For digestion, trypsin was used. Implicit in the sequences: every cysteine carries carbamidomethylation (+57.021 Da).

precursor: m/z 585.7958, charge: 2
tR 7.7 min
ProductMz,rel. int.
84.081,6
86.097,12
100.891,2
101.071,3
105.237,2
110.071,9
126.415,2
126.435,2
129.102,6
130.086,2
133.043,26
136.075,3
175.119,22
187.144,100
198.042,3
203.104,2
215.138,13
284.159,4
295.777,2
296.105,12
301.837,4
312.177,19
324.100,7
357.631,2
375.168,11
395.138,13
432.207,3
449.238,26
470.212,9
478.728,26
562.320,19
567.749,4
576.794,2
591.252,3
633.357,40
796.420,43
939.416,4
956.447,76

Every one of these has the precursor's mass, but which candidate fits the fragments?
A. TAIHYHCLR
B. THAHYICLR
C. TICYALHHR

Answer: C
Compare the matched b and y ions: 1 for A, 1 for B and 10 for C.

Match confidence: very high
Explained peaks:
86.10 imm L/I
110.07 imm H
133.04 imm C(cam)
136.08 imm Y
175.12 y1
187.14 a2
215.14 b2
296.11 int. CY-CO
312.18 y2
324.10 int. CY
375.17 b3
395.14 int. CYA
432.21 y3-NH3
449.24 y3
470.21 y7-NH3^2+
478.73 y7^2+
562.32 y4
576.79 p-H2O^2+
591.25 b5-H2O
633.36 y5
796.42 y6
939.42 y7-NH3
956.45 y7